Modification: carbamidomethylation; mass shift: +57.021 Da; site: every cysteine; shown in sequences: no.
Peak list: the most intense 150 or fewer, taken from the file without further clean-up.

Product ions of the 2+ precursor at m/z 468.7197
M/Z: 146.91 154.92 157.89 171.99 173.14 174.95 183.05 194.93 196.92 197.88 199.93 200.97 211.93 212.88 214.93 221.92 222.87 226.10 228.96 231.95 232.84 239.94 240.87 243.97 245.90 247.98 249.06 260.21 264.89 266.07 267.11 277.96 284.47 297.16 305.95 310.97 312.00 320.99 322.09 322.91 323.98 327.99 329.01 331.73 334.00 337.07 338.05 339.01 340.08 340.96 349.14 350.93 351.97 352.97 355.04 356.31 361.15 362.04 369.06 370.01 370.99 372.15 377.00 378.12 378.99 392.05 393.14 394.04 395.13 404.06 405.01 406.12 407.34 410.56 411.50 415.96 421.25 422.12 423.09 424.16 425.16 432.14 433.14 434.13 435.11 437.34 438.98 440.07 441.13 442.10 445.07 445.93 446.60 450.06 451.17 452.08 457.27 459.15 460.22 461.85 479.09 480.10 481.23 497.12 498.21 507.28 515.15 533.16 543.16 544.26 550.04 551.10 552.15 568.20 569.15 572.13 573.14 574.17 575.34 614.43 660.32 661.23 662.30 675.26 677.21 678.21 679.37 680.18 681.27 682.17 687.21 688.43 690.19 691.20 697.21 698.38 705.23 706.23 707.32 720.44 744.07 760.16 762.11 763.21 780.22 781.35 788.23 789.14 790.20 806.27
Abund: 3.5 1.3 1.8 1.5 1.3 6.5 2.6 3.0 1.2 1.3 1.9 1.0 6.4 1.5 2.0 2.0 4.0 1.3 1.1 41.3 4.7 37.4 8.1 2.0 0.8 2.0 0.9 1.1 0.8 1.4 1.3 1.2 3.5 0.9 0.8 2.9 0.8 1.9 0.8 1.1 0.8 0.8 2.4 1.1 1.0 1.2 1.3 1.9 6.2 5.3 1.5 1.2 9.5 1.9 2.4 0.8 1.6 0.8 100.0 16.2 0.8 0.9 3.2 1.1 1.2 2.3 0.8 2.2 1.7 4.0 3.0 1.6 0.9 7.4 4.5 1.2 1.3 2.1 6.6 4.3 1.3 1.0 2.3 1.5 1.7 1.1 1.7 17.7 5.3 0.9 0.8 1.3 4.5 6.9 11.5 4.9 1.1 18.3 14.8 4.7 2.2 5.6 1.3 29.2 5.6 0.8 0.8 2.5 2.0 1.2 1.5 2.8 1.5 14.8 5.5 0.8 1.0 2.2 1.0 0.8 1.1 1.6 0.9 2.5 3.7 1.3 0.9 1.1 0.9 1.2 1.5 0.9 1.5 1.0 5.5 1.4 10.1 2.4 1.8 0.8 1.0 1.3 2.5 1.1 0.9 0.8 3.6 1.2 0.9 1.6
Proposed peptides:
#1 (pyro)-QQEAQHGR 99%
Mods: cyclisation to pyroglutamate on the N-terminus; Explained intensity: 54%; Cleavages seen: 5 of 7; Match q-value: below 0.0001; Protein: DNA-cytosine methyltransferase (dcm, P0AEE0); Position in protein: 462-469; Neutral mass: 935.425 Da
Ions assigned:
y3 or b3 369.06
y2 231.95
b2 239.94
y4 497.12
b4 440.07
y5 568.20
b6 705.23
b3-17 351.97
b4-17 423.09
y1 174.95
a2 211.93
y4+i 498.21
y4-17 480.10
y6 697.21
y5+i 569.15
b4+i 441.13
b2-17 222.87
a6 677.21
b7 762.11
b6+i 706.23
y4-18 479.09
b4-18 422.12
b2-18 221.92
b3-17+i 352.97
y6+i 698.38
y4-17+i 481.23
b7+i 763.21

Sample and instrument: Taxon: Escherichia coli. Experimental condition: material: cells. The digesting enzyme was trypsin. Instrument: LTQ Orbitrap Elite (fragmentation by CID). MS2 resolution: low (0.5 m/z tolerance).